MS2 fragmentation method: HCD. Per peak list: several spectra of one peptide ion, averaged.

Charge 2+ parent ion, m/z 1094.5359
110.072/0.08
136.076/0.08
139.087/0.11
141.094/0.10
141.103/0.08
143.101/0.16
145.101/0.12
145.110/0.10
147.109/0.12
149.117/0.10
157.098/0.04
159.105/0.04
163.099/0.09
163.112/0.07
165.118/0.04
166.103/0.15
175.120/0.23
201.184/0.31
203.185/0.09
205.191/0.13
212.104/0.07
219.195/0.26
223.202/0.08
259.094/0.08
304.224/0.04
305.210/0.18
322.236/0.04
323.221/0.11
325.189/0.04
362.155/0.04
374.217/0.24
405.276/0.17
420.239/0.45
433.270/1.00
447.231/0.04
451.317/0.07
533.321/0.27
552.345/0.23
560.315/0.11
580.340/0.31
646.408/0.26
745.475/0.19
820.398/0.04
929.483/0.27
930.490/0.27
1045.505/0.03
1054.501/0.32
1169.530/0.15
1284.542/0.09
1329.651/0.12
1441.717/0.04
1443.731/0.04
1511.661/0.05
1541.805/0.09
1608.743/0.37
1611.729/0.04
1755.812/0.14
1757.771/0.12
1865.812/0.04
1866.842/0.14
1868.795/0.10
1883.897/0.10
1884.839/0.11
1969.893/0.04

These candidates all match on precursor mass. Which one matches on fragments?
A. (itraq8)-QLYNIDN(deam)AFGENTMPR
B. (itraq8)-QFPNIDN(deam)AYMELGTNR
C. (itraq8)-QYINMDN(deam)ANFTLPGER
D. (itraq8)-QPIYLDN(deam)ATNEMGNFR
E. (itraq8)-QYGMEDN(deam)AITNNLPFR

B fits best. The counts of b and y ions that match are 4 for A, 12 for B, 4 for C, 4 for D and 4 for E.

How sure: 99%
Peak assignments:
- b1, 433.270
- y14, 1608.743
- y9, 1054.501
- b2, 580.340
- y1, 175.120
- a2, 552.345
- intact tag, 305.210
- a1, 405.276
- y10, 1169.530
- y15, 1755.812
- y5, 560.315
- y11, 1284.542
- Y immonium, 136.076
- y13, 1511.661
- internal-PNI, 325.189
- b11-NH3, 1611.729
- y7, 820.398
- y4, 447.231